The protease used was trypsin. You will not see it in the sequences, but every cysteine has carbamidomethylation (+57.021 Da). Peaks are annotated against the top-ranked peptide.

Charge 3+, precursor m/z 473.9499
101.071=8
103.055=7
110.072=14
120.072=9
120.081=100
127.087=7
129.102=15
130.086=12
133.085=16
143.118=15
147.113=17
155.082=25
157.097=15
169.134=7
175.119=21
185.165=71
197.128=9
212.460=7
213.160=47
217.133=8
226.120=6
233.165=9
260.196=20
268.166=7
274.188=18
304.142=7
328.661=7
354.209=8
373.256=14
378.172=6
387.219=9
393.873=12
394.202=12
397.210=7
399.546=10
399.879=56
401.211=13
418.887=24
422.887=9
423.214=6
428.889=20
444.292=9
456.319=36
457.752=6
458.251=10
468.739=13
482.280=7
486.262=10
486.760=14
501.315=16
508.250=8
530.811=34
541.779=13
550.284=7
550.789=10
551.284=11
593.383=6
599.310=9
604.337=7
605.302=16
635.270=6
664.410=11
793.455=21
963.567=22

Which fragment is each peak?
imm(F): 120.081
a2: 185.165
b2: 213.160
y4: 456.319
y10²⁺: 530.811
internal-PG: 155.082
y9: 963.567
y7: 793.455
y2: 260.196
y1: 147.113
internal-PGIEAH: 605.302
y1-H2O: 129.102
imm(H): 110.072
y1-NH3: 130.086
y6: 664.410
internal-PV: 197.128
y10³⁺: 354.209
y9²⁺: 482.280
internal-PG-CO: 127.087
internal-PGIE: 397.210
internal-PGI: 268.166
internal-PV-CO: 169.134
y11²⁺: 604.337
y5: 593.383

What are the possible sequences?
VLFPGIEAHPVLK, very strong